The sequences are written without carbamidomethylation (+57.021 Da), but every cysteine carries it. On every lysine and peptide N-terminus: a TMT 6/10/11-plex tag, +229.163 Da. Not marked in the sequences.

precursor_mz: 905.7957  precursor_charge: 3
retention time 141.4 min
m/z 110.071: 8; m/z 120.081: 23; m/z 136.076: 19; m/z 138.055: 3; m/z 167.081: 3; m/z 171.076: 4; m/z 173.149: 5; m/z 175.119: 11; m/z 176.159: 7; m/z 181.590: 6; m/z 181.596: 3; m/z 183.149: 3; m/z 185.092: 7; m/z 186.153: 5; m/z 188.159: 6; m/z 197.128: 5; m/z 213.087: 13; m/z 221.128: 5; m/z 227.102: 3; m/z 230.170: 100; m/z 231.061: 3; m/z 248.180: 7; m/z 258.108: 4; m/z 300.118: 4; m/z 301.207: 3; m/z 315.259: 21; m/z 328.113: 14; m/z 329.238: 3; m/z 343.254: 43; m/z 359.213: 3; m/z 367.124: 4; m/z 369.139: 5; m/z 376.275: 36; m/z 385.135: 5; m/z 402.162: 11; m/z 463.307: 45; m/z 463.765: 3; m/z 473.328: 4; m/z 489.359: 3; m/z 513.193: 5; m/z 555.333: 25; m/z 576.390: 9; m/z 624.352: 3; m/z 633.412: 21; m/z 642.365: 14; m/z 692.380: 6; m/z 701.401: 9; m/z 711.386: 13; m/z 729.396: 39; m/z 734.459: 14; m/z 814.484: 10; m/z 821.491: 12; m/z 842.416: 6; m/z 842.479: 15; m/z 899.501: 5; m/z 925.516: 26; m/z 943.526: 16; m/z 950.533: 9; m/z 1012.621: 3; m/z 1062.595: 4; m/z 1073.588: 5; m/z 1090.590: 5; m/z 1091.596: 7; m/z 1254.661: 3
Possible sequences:
#1 LPDSSITFYPDDGQESTGISK	99%
PTMs: only the fixed ones | Calculated monoisotopic mass: 2714.3693 Da | Mass error: -1.5 ppm | Share of listed intensity explained: 80% | Cleavages seen: 14 of 20 | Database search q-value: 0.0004 | Neutral mass: 2714.365 Da | Order taken from the database: P2-D3, Y9-Q14
Fragment annotation: y1 +K at 376.275, y2 +S at 463.307, y3 +I at 576.390, y4 +G at 633.412, y5 +T at 734.459, y6 +S at 821.491, y7 +E at 950.533, b1 +L at 343.254, b3 +PD at 555.333, b4 +S at 642.365, b5 +S at 729.396, b6 +I at 842.479, b7 +T at 943.526, b8 +F at 1090.590, b4-18 at 624.352, b5-18 at 711.386, b7-18 at 925.516, a1 at 315.259, a5 at 701.401, a6 at 814.484, a8 at 1062.595, int PD-28 at 185.092, int PD at 213.087, int DD at 231.061, int QE at 258.108, int PDS at 300.118, int PDD at 328.113, int PDDG at 385.135, int GQES at 402.162, int PDDGQ at 513.193, Imm-F at 120.081, Imm-Y at 136.076, whole tag at 230.170

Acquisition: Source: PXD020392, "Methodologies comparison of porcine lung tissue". The sample was sourced from Sus scrofa domesticus. The peptides come from proteins digested with trypsin. Spectra were acquired by HCD fragmentation; the instrument was Orbitrap Fusion Lumos.